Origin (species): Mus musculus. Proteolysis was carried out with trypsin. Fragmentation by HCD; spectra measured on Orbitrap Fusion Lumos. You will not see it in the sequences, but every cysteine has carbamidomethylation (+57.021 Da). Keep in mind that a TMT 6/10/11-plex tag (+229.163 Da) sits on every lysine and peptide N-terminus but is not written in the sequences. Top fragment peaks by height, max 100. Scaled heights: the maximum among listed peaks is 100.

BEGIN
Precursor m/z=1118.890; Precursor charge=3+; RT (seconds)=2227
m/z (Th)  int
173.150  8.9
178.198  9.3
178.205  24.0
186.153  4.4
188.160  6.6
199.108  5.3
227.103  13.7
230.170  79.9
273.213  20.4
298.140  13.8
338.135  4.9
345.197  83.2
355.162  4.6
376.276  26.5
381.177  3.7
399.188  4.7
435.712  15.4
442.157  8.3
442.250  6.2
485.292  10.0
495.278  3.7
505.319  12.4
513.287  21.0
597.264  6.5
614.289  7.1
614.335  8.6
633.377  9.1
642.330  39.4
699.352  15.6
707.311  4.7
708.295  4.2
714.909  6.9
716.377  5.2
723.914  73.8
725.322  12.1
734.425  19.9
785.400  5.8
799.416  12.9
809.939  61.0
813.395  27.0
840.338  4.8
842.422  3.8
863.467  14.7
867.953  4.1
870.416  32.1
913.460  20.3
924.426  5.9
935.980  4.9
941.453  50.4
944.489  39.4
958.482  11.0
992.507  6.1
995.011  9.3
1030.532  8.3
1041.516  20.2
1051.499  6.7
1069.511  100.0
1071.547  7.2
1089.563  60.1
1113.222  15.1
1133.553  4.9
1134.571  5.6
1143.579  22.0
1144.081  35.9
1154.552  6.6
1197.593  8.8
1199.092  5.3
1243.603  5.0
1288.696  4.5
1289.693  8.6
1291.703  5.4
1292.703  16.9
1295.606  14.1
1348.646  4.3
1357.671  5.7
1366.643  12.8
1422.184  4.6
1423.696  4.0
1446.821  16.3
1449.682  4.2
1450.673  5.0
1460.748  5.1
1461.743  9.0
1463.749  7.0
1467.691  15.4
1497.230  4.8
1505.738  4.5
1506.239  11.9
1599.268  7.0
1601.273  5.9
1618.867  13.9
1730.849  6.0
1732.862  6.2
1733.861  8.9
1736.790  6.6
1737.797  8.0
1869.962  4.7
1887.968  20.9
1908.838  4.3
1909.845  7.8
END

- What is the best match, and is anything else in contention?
  DPAEGNGAQPEATPGDGDKPEETQEK
ID confidence: very strong, 99%

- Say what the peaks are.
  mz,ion
199.108,TP internal
227.103,PE internal
230.170,cleaved tag
298.140,PAE internal
345.197,b1+
355.162,QPE internal
376.276,y1+
399.188,PEAT internal
442.157,PGDGD internal
442.250,b2+
485.292,a3+
495.278,b3-H2O+
505.319,y2+
513.287,b3+
614.335,a4+
633.377,y3+
642.330,b4+
699.352,b5+
714.909,y8-H2O++
723.914,y8++
734.425,y4+
785.400,a6+
799.416,PGDGDK internal
809.939,y10++
813.395,b6+
842.422,a7+
863.467,y5+
870.416,b7+
913.460,a8+
924.426,b8-NH3+
935.980,y13-NH3++
941.453,b8+
944.489,y13++
992.507,y6+
995.011,y14++
1030.532,y15++
1041.516,a9+
1051.499,b9-H2O+
1069.511,b9+
1071.547,y7-H2O+
1089.563,y7+
1113.222,prec-NH3+++
1133.553,b19++
1134.571,y17-H2O++
1143.579,y17++
1144.081,y17++ 13C
1199.092,y18-NH3++
1295.606,b11+
1348.646,b12-H2O+
1366.643,b12+
1446.821,y8+
1449.682,b13-H2O+
1450.673,b13-NH3+
1467.691,b13+
1497.230,y25-NH3++
1505.738,y25++
1506.239,y25++ 13C
1618.867,y10+
1736.790,b16+
1737.797,b16+ 13C
1869.962,y13-H2O+
1887.968,y13+
1908.838,b18+
1909.845,b18+ 13C

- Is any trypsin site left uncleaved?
  None were missed.

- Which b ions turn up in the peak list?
  b1, b2, b3, b4, b5, b6, b7, b8, b9, b11, b12, b13, b16, b18 and b19.